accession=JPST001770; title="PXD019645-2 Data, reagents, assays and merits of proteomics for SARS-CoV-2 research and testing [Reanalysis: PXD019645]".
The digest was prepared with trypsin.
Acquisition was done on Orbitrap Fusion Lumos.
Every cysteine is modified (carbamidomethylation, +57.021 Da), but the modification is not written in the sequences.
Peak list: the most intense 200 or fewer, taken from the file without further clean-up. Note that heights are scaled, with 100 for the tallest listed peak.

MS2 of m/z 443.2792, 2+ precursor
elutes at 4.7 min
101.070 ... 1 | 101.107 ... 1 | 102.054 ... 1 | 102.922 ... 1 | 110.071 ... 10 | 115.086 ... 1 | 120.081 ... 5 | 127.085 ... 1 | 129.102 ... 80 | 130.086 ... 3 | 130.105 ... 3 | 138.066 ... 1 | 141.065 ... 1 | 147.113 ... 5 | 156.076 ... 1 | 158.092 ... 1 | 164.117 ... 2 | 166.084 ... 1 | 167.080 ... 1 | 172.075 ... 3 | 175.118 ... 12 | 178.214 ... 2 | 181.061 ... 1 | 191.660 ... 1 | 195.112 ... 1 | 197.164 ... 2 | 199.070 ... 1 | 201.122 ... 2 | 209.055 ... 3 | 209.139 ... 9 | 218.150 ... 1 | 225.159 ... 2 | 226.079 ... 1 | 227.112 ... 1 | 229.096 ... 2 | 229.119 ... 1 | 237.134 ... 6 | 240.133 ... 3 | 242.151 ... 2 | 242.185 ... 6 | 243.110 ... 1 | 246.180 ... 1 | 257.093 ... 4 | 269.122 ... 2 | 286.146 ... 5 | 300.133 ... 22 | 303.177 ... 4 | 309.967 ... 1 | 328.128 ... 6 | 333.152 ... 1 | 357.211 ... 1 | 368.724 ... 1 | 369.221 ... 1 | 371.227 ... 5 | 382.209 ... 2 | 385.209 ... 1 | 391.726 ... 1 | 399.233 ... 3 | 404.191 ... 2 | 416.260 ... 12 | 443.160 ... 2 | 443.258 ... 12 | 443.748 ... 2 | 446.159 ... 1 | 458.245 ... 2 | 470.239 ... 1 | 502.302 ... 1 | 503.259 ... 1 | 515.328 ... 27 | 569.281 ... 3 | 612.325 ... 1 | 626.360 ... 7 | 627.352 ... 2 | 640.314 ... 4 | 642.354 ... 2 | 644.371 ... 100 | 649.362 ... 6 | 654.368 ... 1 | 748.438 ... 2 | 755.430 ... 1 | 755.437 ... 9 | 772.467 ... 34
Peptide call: LKEVLQR
Estimated probability: 99%
Modified residues: none
Calculated mass: 884.5444 Da
Intensity explained: 49%
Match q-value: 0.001
Precursor neutral mass: 884.544 Da
Assigned peaks: 101.070 -> immonium Q, 101.107 -> immonium K, 102.054 -> immonium E, 158.092 -> y1-NH3, 175.118 -> y1, 201.122 -> internal EV-CO, 225.159 -> b2-NH3, 229.119 -> internal EV, 242.151 -> internal LQ, 242.185 -> b2, 286.146 -> y2-NH3, 303.177 -> y2, 357.211 -> internal KEV, 371.227 -> b3, 399.233 -> y3-NH3, 416.260 -> y3, 515.328 -> y4, 626.360 -> y5-H2O, 644.371 -> y5, 755.437 -> y6-NH3, 772.467 -> y6